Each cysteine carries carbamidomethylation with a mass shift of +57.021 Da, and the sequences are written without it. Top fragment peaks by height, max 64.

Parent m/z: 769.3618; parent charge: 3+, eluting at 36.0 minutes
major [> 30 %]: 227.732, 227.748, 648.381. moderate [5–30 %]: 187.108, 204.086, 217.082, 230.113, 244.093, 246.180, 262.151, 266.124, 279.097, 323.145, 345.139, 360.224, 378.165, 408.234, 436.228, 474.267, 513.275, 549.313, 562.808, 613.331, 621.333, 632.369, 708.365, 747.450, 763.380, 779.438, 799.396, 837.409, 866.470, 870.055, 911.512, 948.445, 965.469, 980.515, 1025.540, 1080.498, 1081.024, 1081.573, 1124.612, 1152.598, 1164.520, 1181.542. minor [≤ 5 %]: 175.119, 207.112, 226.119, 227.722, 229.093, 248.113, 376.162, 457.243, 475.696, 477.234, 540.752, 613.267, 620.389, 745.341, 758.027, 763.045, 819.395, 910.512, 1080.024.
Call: TQDSGTYQCIATNSFGTIVSR - 90%
Mods: only the fixed ones | Elemental formula: C96H152N28O36S | Monoisotopic mass: 2305.0645 Da | Precursor error: -0.4 ppm | Backbone bonds with an ion: 9 of 20 | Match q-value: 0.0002 | Precursor neutral mass: 2305.064 Da
Interpreted peaks:
y6	632.369
y11	1152.598
y8	866.470
y7	779.438
b2	230.113
y9	980.515
y2	262.151
b3	345.139
y1	175.119
Likely also present: GAHGIIVVYDVTDQESFNNVK, 3+, precursor 769.05. Ions: y2 246.180, b3 266.124, b4 323.145, y3 360.224, b5 436.228, y4 474.267, b6 549.313, y5 621.333, b7 648.381, y6 708.365, b8 747.450, y7 837.409, b9 910.512, y8 965.469, b10 1025.540, y9 1080.498, b11 1124.612, y10 1181.542

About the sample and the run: Proteins were cut into peptides with trypsin. The spectra were recorded with HCD fragmentation.